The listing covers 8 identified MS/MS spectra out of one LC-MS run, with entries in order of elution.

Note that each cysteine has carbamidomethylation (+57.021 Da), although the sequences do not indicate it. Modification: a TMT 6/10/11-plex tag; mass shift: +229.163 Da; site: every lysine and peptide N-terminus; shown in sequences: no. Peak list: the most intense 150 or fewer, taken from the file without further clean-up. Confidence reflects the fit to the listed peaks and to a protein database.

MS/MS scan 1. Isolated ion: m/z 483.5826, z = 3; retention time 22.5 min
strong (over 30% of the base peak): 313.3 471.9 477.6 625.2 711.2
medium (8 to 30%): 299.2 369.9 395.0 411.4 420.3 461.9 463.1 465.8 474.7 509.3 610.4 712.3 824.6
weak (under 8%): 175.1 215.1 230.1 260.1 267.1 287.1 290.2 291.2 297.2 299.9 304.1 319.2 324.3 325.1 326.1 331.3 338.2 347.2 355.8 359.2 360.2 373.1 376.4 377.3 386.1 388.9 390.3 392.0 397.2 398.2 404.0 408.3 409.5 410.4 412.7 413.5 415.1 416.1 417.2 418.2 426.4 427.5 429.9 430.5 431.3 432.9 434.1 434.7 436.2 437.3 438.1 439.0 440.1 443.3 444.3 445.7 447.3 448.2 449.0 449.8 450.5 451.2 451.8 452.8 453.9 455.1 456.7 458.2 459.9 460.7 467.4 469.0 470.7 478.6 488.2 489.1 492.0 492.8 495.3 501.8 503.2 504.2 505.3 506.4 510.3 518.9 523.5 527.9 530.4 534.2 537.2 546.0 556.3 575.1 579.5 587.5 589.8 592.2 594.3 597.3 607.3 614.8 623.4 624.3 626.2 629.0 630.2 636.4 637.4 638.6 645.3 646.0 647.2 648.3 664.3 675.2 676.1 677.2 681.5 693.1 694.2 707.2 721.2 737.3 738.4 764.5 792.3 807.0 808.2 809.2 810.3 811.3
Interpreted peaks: y1+ 175.1, b3++ 313.3, y2+ 338.2, b1+ 359.2, b1+ M+1 360.2, b4++ 369.9, y3+ 395.0, b5-H2O++ 411.4, b5++ 420.3, b6-H2O++ 461.9, parent-H2O+++ 477.6, b2+ 488.2, b2+ M+1 489.1, y4+ 509.3, y4+ M+1 510.3, y5+ 610.4, b3+ 625.2, b3+ M+1 626.2, y6+ 711.2, y6+ M+1 712.3, b4+ 738.4, y7+ 824.6
Peptide candidates:
  EEHLTTNGYR (prob. 99%)

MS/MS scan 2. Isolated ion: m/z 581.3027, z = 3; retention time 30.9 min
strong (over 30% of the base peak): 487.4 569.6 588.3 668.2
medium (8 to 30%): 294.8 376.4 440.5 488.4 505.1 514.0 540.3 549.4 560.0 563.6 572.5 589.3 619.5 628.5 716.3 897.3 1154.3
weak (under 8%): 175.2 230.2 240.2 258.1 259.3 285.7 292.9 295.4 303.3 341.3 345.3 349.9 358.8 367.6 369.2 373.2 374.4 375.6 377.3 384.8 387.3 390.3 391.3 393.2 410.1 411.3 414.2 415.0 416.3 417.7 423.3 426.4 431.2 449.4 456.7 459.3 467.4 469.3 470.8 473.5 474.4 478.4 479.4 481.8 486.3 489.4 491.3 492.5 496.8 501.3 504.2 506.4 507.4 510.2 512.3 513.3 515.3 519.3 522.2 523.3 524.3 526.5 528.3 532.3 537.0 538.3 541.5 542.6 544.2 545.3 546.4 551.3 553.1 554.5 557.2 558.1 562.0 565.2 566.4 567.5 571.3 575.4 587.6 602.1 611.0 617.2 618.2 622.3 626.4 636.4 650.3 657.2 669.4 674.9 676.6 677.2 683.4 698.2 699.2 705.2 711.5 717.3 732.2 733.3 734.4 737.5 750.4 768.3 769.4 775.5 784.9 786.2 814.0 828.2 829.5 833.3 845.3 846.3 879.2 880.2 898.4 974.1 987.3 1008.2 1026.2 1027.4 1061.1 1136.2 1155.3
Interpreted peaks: y5++ 294.8, y2+ 303.3, y3+ 390.3, y3+ M+1 391.3, y7++ 423.3, b7-H2O++ 440.5, b3+ 487.4, b3+ M+1 488.4, y4+ 491.3, y4+ M+1 492.5, b8-H2O++ 505.1, b8++ 514.0, b4-H2O+ 566.4, b4-H2O+ M+1 567.5, y5+ 588.3, y5+ M+1 589.3, y11-H2O++ 619.5, y11++ 628.5, b11-H2O++ 668.2, y6+ 716.3, y6+ M+1 717.3, b6+ 768.3, b6+ M+1 769.4, y7+ 845.3, y7+ M+1 846.3, b7+ 897.3, b7+ M+1 898.4, b9+ 1154.3, b9+ M+1 1155.3
Peptide candidates:
  SGLPPSEEQPTSQR (prob. 99%)

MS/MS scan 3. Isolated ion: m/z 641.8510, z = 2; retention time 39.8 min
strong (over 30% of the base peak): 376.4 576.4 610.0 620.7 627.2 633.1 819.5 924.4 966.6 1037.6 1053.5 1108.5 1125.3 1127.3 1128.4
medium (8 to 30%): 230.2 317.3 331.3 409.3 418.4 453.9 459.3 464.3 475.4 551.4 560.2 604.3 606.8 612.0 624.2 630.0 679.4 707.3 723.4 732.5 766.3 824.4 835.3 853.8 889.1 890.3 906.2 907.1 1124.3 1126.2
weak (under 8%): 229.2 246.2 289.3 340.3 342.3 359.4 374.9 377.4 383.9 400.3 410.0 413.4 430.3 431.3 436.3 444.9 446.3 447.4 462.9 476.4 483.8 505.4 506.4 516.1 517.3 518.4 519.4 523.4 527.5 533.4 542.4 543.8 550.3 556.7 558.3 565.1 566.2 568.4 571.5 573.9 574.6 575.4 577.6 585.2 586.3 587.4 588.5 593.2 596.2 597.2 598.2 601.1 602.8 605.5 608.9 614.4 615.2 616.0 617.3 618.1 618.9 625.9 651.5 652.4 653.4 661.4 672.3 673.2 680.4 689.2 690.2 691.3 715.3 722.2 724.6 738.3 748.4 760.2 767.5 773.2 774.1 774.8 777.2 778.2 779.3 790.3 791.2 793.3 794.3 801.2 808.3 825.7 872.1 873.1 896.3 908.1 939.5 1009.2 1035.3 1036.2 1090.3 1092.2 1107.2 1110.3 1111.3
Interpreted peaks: y2+ 246.2, a1+ 289.3, b1+ 317.3, y4+ 430.3, a2+ 436.3, b2-H2O+ 446.3, b2+ 464.3, y5+ 517.3, y5+ M+1 518.4, a3+ 523.4, b3+ 551.4, y6-H2O+ 586.3, y6+ 604.3, y6+ M+1 605.5, parent-H2O++ 633.1, b4-H2O+ 661.4, b4+ 679.4, b4+ M+1 680.4, y7+ 732.5, b5-H2O+ 748.4, b5+ 766.3, y8+ 819.5, b7+ 924.4, y9+ 966.6, b8+ 1037.6, b9+ 1108.5
Peptide candidates:
  SFSQSSALAR (prob. 99%)

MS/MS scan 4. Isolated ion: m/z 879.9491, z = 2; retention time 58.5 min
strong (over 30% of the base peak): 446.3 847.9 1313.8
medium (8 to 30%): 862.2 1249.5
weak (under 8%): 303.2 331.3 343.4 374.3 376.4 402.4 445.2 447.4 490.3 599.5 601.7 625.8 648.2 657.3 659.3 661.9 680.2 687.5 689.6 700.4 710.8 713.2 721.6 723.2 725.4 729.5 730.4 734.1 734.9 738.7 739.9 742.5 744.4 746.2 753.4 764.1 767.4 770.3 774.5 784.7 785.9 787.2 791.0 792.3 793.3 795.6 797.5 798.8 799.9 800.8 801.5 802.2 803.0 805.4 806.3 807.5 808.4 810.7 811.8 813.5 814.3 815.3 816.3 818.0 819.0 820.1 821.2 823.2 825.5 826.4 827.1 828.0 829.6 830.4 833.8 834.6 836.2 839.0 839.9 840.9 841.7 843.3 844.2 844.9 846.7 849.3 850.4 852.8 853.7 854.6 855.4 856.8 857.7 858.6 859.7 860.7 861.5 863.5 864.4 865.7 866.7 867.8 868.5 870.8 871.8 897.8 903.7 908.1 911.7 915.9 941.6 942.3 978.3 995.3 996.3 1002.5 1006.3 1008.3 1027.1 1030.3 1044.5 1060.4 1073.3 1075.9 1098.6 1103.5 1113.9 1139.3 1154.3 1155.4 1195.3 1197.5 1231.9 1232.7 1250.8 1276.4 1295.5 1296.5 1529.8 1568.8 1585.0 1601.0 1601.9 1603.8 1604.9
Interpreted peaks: y4+ or b2+ 446.3, b5+ 753.4, y12+ or b10+ 1313.8
Peptide candidates:
  TDPPIIEGNM[Oxidation]EAAR (prob. 90%)

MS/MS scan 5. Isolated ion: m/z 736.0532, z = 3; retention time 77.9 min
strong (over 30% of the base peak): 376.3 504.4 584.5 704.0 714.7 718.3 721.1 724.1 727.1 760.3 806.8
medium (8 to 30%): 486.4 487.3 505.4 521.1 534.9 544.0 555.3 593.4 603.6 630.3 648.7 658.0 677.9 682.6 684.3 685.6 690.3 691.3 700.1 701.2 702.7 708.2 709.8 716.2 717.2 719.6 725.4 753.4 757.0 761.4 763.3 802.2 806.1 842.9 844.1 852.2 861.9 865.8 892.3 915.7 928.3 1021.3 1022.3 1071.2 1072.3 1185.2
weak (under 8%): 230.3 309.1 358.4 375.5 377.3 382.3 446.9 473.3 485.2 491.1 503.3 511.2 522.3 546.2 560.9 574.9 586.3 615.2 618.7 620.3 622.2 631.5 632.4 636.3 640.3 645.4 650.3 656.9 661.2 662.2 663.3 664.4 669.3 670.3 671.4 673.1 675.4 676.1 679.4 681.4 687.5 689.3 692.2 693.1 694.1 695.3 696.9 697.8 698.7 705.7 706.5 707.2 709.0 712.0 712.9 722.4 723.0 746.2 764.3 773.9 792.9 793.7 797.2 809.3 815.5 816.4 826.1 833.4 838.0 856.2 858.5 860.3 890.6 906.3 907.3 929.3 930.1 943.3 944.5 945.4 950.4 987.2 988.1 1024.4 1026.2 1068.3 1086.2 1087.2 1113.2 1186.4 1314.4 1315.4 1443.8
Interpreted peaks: y1+ 376.3, y1+ M+1 377.3, y2+ 504.4, y2+ M+1 505.4, b9-H2O++ 534.9, b9++ 544.0, b3+ 546.2, b10-H2O++ 584.5, b10++ 593.4, y3+ 603.6, b11++ 658.0, b4+ 661.2, y11++ 724.1, b5+ 760.3, b5+ M+1 761.4, y4+ 763.3, y4+ M+1 764.3, b13++ 802.2, b14-H2O++ 842.9, b14++ 852.2, y5+ 892.3, b7+ 928.3, b7+ M+1 929.3, y6+ 1021.3, y6+ M+1 1022.3
Peptide candidates:
  QSTDVPAGTVEECVQK (prob. 99%)

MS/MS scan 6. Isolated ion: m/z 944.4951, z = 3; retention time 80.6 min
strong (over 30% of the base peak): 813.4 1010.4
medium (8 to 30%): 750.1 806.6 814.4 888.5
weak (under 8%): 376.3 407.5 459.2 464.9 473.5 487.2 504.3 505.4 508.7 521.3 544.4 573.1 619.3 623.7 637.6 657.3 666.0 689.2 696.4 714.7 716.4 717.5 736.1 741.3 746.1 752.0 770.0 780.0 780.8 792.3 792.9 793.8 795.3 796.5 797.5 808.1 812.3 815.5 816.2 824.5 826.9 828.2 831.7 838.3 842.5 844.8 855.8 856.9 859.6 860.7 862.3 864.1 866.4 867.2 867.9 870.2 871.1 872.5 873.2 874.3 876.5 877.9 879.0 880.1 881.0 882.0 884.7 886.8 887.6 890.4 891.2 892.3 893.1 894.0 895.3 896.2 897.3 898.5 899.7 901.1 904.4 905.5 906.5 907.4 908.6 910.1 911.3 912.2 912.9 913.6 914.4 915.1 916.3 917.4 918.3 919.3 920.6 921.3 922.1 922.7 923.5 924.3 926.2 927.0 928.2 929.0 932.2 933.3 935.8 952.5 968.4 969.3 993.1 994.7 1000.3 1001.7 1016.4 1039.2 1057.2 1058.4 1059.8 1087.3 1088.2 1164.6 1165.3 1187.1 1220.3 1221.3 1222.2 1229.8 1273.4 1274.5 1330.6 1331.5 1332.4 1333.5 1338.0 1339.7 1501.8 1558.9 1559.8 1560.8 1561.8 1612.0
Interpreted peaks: b2+ 459.2, y2+ 504.3, y2+ M+1 505.4, y3+ 619.3, b9++ 666.0, y4+ 716.4, y4+ M+1 717.5, b11++ 750.1, b12++ 806.6, y5+ 813.4, y5+ M+1 814.4, b13++ 888.5, y15++ 908.6, a4+ 917.4, b15++ 1010.4, b16++ 1058.4, b18++ 1164.6, b9+ 1330.6, b9+ M+1 1331.5
Peptide candidates:
  NDKEAAGEGPALYEDPPDQK (prob. 99%)

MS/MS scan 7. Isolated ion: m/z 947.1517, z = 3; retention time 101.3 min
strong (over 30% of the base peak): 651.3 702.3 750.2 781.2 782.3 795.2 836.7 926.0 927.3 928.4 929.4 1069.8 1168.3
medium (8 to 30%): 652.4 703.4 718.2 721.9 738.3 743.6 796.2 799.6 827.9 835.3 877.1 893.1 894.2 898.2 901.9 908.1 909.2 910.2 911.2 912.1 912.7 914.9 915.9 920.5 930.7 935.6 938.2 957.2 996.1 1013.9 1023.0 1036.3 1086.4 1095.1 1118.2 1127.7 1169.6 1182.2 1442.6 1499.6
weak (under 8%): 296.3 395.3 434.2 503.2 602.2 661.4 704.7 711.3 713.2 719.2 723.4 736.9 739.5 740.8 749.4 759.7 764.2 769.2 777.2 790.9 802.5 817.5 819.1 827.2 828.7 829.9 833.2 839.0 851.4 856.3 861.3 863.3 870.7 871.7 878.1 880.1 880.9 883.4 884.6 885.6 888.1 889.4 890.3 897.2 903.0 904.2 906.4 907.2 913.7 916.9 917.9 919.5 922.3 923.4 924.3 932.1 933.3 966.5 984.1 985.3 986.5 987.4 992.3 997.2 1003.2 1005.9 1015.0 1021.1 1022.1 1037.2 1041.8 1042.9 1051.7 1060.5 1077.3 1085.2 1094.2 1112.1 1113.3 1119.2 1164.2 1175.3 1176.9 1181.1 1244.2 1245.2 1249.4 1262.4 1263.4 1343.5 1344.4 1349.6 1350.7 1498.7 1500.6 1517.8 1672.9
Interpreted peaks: b2+ 434.2, a3+ 503.2, y7+ 651.3, y7+ M+1 652.4, b5+ 702.3, b5+ M+1 703.4, y8+ 738.3, y8+ M+1 739.5, y9+ 795.2, y9+ M+1 796.2, y19++ 836.7, b7+ 856.3, b8+ 927.3, b8+ M+1 928.4, b19++ 930.7, y22++ 957.2, b21-H2O++ 1013.9, y24++ 1021.1, b21++ 1023.0, y12+ 1036.3, y12+ M+1 1037.2, y25++ 1069.8, b23++ 1095.1, b11+ 1168.3, y15+ 1349.6, y15+ M+1 1350.7, y17+ 1517.8
Peptide candidates:
  GFPGNPGAPGSPGPAGQQGAIGSPGPAGPR (prob. 90%)

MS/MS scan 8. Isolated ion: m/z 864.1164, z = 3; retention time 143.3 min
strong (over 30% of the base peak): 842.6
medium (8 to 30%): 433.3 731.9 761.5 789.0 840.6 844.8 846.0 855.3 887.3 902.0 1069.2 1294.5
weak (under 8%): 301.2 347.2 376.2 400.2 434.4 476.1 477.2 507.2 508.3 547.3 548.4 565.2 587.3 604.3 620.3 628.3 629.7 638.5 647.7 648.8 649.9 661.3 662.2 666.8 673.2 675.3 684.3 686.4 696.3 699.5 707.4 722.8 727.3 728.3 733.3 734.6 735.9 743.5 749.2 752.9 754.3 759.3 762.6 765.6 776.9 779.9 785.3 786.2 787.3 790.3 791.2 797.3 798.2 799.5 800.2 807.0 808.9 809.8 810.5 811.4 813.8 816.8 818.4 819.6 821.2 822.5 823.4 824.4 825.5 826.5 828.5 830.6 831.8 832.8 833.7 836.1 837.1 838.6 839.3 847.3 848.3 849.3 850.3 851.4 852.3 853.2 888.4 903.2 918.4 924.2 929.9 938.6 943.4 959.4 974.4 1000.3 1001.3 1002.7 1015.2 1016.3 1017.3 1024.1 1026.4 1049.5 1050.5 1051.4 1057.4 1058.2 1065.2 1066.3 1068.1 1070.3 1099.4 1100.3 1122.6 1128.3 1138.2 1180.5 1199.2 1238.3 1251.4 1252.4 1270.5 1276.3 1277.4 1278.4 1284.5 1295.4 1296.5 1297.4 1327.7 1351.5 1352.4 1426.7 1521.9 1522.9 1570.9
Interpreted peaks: y12++ 648.8, y6+ or b12++ 731.9, y14++ 761.5, b5+ 786.2, b5+ M+1 787.3, y7+ 789.0, b14++ 844.8, y8+ 902.0, y8+ M+1 903.2, y9+ 1015.2, y9+ M+1 1016.3, b8+ 1069.2, b8+ M+1 1070.3, y10+ 1128.3, b10+ 1294.5, b10+ M+1 1295.4
Peptide candidates:
  EAQDLGPEPQPALLLGQQEGDR (prob. 99%)

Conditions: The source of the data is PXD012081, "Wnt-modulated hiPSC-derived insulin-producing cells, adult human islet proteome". Sample species: Homo sapiens. The sample: run type: fraction series; material: hiPSC-derived pancreatic endocrine cells and adult pancreatic islets (mixed in TMT pool); extract: basic pH reversed-phase peptide fraction. Cleaved with trypsin. Fragmentation by CID; spectra measured on Orbitrap Fusion. MS2 resolution: low (0.5 m/z tolerance).